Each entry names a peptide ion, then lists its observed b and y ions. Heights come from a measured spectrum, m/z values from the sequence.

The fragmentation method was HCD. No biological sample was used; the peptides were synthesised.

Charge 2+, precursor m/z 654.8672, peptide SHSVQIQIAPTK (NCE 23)
#1 147.113 64 [y(1)]
#2 225.098 1000 [b(2)]
#3 248.160 25 [y(2)]
#4 312.130 215 [b(3)]
#5 345.213 526 [y(3)]
#6 411.199 116 [b(4)]
#7 416.250 258 [y(4)]
#8 447.246 14 [b(8) 2+]
#9 482.764 22 [b(9) 2+]
#10 529.334 71 [y(5)]
#11 539.257 119 [b(5)]
#12 611.351 143 [y(11) 2+]
#13 652.341 136 [b(6)]
#14 657.393 143 [y(6)]
#15 770.477 110 [y(7)]
#16 780.400 61 [b(7)]
#17 893.484 153 [b(8)]
#18 898.536 240 [y(8)]
#19 964.521 309 [b(9)]
#20 997.604 206 [y(9)]
#21 1084.636 778 [y(10)]
#22 1162.621 19 [b(11)]

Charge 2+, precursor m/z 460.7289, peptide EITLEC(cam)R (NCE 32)
#1 175.119 110 [y(1)]
#2 243.134 88 [b(2)]
#3 289.142 40 [y(4) 2+]
#4 335.150 430 [y(2)]
#5 339.666 19 [y(5) 2+]
#6 344.182 28 [b(3)]
#7 464.192 783 [y(3)]
#8 577.276 440 [y(4)]
#9 678.324 1000 [y(5)]
#10 791.408 16 [y(6)]

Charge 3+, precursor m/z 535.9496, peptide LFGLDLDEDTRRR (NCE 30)
#1 175.119 96 [y(1)]
#2 261.160 100 [b(2)]
#3 294.688 65 [y(4) 2+]
#4 318.181 65 [b(3)]
#5 331.220 4 [y(2)]
#6 352.202 25 [y(5) 2+]
#7 416.723 106 [y(6) 2+]
#8 431.265 3 [b(4)]
#9 474.236 22 [y(7) 2+]
#10 530.778 127 [y(8) 2+]
#11 546.292 4 [b(5)]
#12 588.292 152 [y(9) 2+]
#13 644.834 76 [y(10) 2+]
#14 673.345 1000 [y(11) 2+]
#15 703.396 3 [y(5)]
#16 716.365 8 [b(12) 2+]
#17 746.879 304 [y(12) 2+]

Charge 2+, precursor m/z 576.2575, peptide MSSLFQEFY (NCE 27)
#1 182.081 1000 [y(1)]
#2 219.080 58 [b(2)]
#3 329.150 380 [y(2)]
#4 419.196 79 [b(4)]
#5 458.192 66 [y(3)]
#6 566.264 94 [b(5)]
#7 586.251 113 [y(4)]
#8 694.323 96 [b(6)]
#9 823.365 385 [b(7)]
#10 970.434 120 [b(8)]

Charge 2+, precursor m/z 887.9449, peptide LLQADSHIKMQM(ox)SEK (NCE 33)
#1 147.113 316 [y(1)]
#2 227.175 682 [b(2)]
#3 276.155 248 [y(2)]
#4 355.234 749 [b(3)]
#5 363.187 707 [y(3)]
#6 426.271 238 [b(4)]
#7 510.223 412 [y(4)]
#8 574.284 330 [y(9) 2+]
#9 617.800 262 [y(10) 2+]
#10 628.330 177 [b(6)]
#11 638.281 460 [y(5)]
#12 710.832 320 [y(12) 2+]
#13 765.389 1000 [b(7)]
#14 769.322 572 [y(6)]
#15 774.861 757 [y(13) 2+]
#16 814.892 399 [b(14) 2+]
#17 831.403 408 [y(14) 2+]
#18 878.473 763 [b(8)]
#19 897.417 978 [y(7)]
#20 1006.568 255 [b(9)]
#21 1010.501 363 [y(8)]
#22 1137.609 222 [b(10)]
#23 1147.560 417 [y(9)]
#24 1234.592 459 [y(10)]
#25 1265.667 217 [b(11)]
#26 1349.619 354 [y(11)]
#27 1420.656 458 [y(12)]

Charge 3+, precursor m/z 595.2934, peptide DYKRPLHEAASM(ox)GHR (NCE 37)
#1 175.119 870 [y(1)]
#2 279.098 60 [b(2)]
#3 312.178 81 [y(2)]
#4 369.199 282 [y(3)]
#5 455.748 1000 [b(7) 2+]
#6 516.235 127 [y(4)]
#7 520.270 700 [b(8) 2+]
#8 555.788 451 [b(9) 2+]
#9 563.294 181 [b(4)]
#10 591.307 178 [b(10) 2+]
#11 603.267 284 [y(5)]
#12 611.293 199 [y(11) 2+]
#13 634.823 73 [b(11) 2+]
#14 674.304 327 [y(6)]
#15 753.391 132 [y(13) 2+]
#16 773.430 219 [b(6)]
#17 874.384 290 [y(8)]
#18 910.489 171 [b(7)]

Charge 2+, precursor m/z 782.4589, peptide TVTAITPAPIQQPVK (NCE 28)
#1 147.113 50 [y(1)]
#2 201.123 173 [b(2)]
#3 302.171 107 [b(3)]
#4 343.234 73 [y(3)]
#5 373.208 282 [b(4)]
#6 405.248 18 [y(7) 2+]
#7 471.293 28 [y(4)]
#8 486.292 106 [b(5)]
#9 489.293 82 [y(9) 2+]
#10 539.816 62 [y(10) 2+]
#11 587.340 114 [b(6)]
#12 599.351 14 [y(5)]
#13 809.488 173 [y(7)]
#14 880.525 47 [y(8)]
#15 977.578 1000 [y(9)]
#16 1078.625 500 [y(10)]
#17 1191.710 83 [y(11)]
#18 1262.747 37 [y(12)]
#19 1363.794 39 [y(13)]

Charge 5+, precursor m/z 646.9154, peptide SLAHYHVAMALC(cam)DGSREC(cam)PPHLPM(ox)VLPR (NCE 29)
#1 175.119 138 [y(1)]
#2 201.123 368 [b(2)]
#3 272.172 147 [y(2)]
#4 355.174 508 [b(6) 2+]
#5 364.710 1000 [y(6) 2+]
#6 385.256 54 [y(3)]
#7 404.709 646 [b(7) 2+]
#8 409.219 87 [b(4)]
#9 421.252 157 [y(7) 2+]
#10 440.227 900 [b(8) 2+]
#11 484.324 96 [y(4)]
#12 505.747 242 [b(9) 2+]
#13 541.266 358 [b(10) 2+]
#14 572.283 123 [b(5)]
#15 586.834 127 [y(10) 2+]
#16 587.968 381 [y(15) 3+]
#17 597.808 73 [b(11) 2+]
#18 626.310 135 [y(16) 3+]
#19 631.360 103 [y(5)]
#20 679.654 360 [y(17) 3+]
#21 686.970 92 [b(18) 3+]
#22 709.342 734 [b(6)]
#23 717.348 416 [y(18) 3+]
#24 728.412 963 [y(6)]
#25 735.337 133 [b(13) 2+]
#26 741.027 456 [y(19) 3+]
#27 784.708 596 [y(20) 3+]
#28 797.358 110 [b(21) 3+]
#29 808.387 781 [y(21) 3+]
#30 841.409 127 [y(22) 3+]
#31 879.447 184 [b(8)]
#32 881.448 100 [y(15) 2+]
#33 887.096 89 [y(23) 3+]
#34 1018.977 88 [y(17) 2+]
#35 1019.484 88 [b(27) 3+]
#36 1029.951 83 [b(18) 2+]

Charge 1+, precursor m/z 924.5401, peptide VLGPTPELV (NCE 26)
#1 367.234 41 [b(4)]
#2 457.266 1000 [y(4)]
#3 468.282 192 [b(5)]
#4 655.366 241 [y(6)]
#5 694.377 381 [b(7)]
#6 712.388 783 [y(7)]
#7 807.461 511 [b(8)]
#8 825.472 91 [y(8)]

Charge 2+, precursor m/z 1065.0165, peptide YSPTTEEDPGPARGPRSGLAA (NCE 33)
#1 251.103 3 [b(2)]
#2 526.802 3 [y(11) 2+]
#3 555.312 4 [y(12) 2+]
#4 603.839 1000 [y(13) 2+]
#5 661.352 13 [y(14) 2+]
#6 671.383 7 [y(7)]
#7 679.293 3 [b(6)]
#8 725.873 9 [y(15) 2+]
#9 728.405 18 [y(8)]
#10 856.405 5 [b(16) 2+]
#11 899.921 2 [b(17) 2+]
#12 923.363 29 [b(8)]
#13 939.969 12 [y(19) 2+]
#14 983.485 3 [y(20) 2+]
#15 1020.493 5 [b(20) 2+]
#16 1206.670 63 [y(13)]
#17 1401.628 3 [b(13)]

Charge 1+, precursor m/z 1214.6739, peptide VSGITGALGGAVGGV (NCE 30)
#1 331.198 206 [y(4)]
#2 458.261 144 [b(5)]
#3 459.256 200 [y(6)]
#4 516.278 231 [y(7)]
#5 586.320 886 [b(7)]
#6 629.362 483 [y(8)]
#7 699.404 552 [b(8)]
#8 756.425 281 [b(9)]
#9 757.420 175 [y(10)]
#10 813.446 397 [b(10)]
#11 884.484 1000 [b(11)]

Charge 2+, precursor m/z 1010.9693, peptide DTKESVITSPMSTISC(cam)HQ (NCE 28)
#1 147.076 451 [y(1)]
#2 284.135 306 [y(2)]
#3 345.177 103 [b(3)]
#4 444.166 126 [y(3)]
#5 474.219 426 [b(4)]
#6 531.198 333 [y(4)]
#7 561.251 229 [b(5)]
#8 644.282 203 [y(5)]
#9 660.320 334 [b(6)]
#10 773.404 213 [b(7)]
#11 832.362 143 [y(7)]
#12 874.452 191 [b(8)]
#13 902.932 154 [y(16) 2+]
#14 953.456 599 [y(17) 2+]
#15 961.484 207 [b(9)]
#16 1060.455 1000 [y(9)]
#17 1147.487 602 [y(10)]
#18 1248.535 631 [y(11)]
#19 1361.619 452 [y(12)]
#20 1460.687 107 [y(13)]
#21 1547.719 109 [y(14)]

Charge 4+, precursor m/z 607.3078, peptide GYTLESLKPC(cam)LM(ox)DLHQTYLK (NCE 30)
#1 147.113 396 [y(1)]
#2 221.092 164 [b(2)]
#3 260.197 168 [y(2)]
#4 322.140 783 [b(3)]
#5 395.216 194 [y(6) 2+]
#6 423.260 59 [y(3)]
#7 435.224 114 [b(4)]
#8 451.758 407 [y(7) 2+]
#9 495.269 30 [b(9) 2+]
#10 512.251 104 [y(12) 3+]
#11 524.308 161 [y(4)]
#12 554.950 69 [y(13) 3+]
#13 582.790 76 [y(9) 2+]
#14 621.655 429 [y(15) 3+]
#15 639.332 64 [y(10) 2+]
#16 652.366 188 [y(5)]
#17 664.669 813 [y(16) 3+]
#18 702.364 957 [y(17) 3+]
#19 719.347 82 [y(11) 2+]
#20 736.046 60 [y(18) 3+]
#21 764.383 118 [b(7)]
#22 767.873 1000 [y(12) 2+]
#23 789.425 303 [y(6)]
#24 831.921 178 [y(13) 2+]
#25 888.463 84 [y(14) 2+]
#26 902.509 47 [y(7)]
#27 931.979 302 [y(15) 2+]
#28 996.500 241 [y(16) 2+]
#29 1017.536 55 [y(8)]
#30 1053.042 74 [y(17) 2+]
#31 1534.739 114 [y(12)]